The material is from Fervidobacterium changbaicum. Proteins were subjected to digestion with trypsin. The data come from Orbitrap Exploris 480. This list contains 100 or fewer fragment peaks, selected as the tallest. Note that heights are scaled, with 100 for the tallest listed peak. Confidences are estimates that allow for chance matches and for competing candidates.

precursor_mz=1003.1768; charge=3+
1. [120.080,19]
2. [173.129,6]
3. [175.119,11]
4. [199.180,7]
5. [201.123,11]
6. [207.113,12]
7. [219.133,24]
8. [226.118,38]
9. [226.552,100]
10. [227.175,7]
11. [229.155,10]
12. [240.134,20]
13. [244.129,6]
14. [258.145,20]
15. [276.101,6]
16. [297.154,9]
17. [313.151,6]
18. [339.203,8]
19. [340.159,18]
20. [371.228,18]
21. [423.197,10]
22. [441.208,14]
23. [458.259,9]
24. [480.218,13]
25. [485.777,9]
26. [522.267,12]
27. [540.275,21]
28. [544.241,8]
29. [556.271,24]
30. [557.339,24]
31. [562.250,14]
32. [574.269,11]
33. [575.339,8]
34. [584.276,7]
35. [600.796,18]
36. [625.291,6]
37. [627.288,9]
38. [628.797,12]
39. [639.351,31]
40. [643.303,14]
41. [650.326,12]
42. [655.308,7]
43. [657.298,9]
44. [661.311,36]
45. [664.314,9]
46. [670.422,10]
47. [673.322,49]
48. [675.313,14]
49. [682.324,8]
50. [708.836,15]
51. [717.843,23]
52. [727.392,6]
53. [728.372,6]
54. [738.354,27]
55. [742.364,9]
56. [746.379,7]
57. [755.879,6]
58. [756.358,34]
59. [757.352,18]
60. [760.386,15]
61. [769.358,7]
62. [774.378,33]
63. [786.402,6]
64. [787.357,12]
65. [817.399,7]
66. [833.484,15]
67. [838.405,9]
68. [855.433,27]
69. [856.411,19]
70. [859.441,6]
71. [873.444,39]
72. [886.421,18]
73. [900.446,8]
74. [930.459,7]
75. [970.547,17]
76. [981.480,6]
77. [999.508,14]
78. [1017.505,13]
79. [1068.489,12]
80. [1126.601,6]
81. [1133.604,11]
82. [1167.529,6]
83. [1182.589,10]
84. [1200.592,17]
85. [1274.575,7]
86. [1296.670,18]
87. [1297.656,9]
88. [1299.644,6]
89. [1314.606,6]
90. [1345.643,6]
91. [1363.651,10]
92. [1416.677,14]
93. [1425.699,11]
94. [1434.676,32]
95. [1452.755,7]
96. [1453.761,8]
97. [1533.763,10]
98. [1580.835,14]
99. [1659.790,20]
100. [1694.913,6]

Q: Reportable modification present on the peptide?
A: The answer is no.

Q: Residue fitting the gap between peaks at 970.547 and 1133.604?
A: The spacing comes out at 163.057. That corresponds to tyrosine (Y), residue mass 163.063.

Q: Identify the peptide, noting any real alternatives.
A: ENVHFEPTNVFLGAGVYYHYIPSVVR, probability 99%

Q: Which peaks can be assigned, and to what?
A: 120.080 is F immonium, 175.119 is y1, 480.218 is b4, 485.777 is y8(2+), 557.339 is y5, 584.276 is b10(2+), 627.288 is b5, 670.422 is y6, 833.484 is y7, 856.411 is b16(2+), 970.547 is y8, 1068.489 is b9, 1126.601 is y20(2+), 1133.604 is y9, 1167.529 is b10, 1182.589 is y21-NH3(2+), 1296.670 is y10, 1314.606 is b11, 1452.755 is y12, 1453.761 is y12 iso1, 1580.835 is y14

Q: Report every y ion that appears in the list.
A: y1, y5, y6, y7, y8, y9, y10, y12, y14 and y20.

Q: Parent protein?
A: Probable glycine dehydrogenase (decarboxylating) subunit 1 (gcvPA, A0ABX5QQR5), residues 59 to 84.

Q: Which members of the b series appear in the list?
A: b4, b5, b9, b10, b11 and b16.

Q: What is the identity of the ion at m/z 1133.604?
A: mz=1133.604; ion=y9; description=the last 9 residues (YHYIPSVVR), charge 1+